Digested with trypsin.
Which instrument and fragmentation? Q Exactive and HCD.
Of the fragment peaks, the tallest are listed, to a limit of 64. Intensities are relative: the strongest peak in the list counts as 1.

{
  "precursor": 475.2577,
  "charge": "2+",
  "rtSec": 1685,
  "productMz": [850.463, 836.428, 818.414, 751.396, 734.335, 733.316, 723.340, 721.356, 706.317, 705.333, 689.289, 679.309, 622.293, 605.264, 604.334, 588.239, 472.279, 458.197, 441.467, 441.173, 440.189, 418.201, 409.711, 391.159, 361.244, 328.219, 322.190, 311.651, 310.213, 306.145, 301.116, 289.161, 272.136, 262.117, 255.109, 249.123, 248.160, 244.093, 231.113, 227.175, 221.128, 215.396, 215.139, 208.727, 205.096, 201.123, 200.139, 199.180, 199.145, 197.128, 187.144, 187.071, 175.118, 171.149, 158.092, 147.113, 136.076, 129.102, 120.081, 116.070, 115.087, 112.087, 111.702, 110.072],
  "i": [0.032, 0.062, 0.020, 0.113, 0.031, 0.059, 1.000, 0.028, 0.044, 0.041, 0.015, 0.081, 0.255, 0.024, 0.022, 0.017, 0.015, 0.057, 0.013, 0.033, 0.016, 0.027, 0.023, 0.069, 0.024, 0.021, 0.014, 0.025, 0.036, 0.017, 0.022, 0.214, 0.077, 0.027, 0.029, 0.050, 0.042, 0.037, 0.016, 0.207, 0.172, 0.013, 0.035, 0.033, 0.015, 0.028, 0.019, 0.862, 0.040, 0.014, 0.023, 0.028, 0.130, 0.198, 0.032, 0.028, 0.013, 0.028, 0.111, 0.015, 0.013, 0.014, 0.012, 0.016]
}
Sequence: LITFGENR, 99%
PTMs: none
Precursor error: -2.1 ppm
Bonds covered: 6 of 7
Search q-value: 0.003
Stretches of unproven order: F4-G5
Explained peaks: 175.118 (y1+) | 289.161 (y2+) | 418.201 (y3+) | 622.293 (y5+) | 311.651 (y5++) | 723.340 (y6+) | 836.428 (y7+) | 227.175 (b2+) | 328.219 (b3+) | 158.092 (y1-NH3+) | 272.136 (y2-NH3+) | 458.197 (y4-NH3+) | 605.264 (y5-NH3+) | 705.333 (y6-H2O+) | 706.317 (y6-NH3+) | 818.414 (y7-H2O+) | 409.711 (y7-H2O++) | 310.213 (b3-H2O+) | 199.180 (a2+) | 187.071 (internal GE) | 187.144 (internal IT-CO) | 197.128 (internal IT-H2O) | 205.096 (internal FG) | 215.139 (internal IT) | 221.128 (internal TF-CO) | 231.113 (internal TF-H2O) | 244.093 (internal EN) | 249.123 (internal TF) | 301.116 (internal GEN) | 306.145 (internal TFG) | 112.087 (imm. R-NH3) | 120.081 (imm. F)